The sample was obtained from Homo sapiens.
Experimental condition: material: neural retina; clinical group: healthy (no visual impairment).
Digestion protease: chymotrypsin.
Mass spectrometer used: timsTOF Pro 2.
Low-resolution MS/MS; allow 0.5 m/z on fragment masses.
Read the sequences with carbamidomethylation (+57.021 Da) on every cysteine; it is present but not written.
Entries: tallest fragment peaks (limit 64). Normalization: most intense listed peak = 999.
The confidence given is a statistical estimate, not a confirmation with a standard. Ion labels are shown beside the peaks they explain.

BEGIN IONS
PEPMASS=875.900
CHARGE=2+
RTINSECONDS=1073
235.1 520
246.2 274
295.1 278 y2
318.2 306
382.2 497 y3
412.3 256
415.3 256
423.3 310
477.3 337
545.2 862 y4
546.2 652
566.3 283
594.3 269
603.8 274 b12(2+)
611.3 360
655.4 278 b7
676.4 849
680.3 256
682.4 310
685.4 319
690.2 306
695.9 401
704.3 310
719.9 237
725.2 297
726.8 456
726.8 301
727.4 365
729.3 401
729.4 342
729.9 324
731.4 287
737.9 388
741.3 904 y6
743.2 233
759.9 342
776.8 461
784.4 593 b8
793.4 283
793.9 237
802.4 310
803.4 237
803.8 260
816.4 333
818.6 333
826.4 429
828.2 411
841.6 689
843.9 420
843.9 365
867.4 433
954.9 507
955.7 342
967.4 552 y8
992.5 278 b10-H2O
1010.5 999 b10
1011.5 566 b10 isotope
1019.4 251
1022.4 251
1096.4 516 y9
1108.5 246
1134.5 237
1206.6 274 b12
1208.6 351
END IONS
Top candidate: RGPVSGTEPEPVYSM(ox)E [90%]
Modified residues: oxidation on M15; Share of listed intensity explained: 28%; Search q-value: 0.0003; From protein: Src substrate cortactin (CTTN, Q14247); Location: 434-449; Neutral mass: 1749.785 Da; Cleavage: one end was not made by the enzyme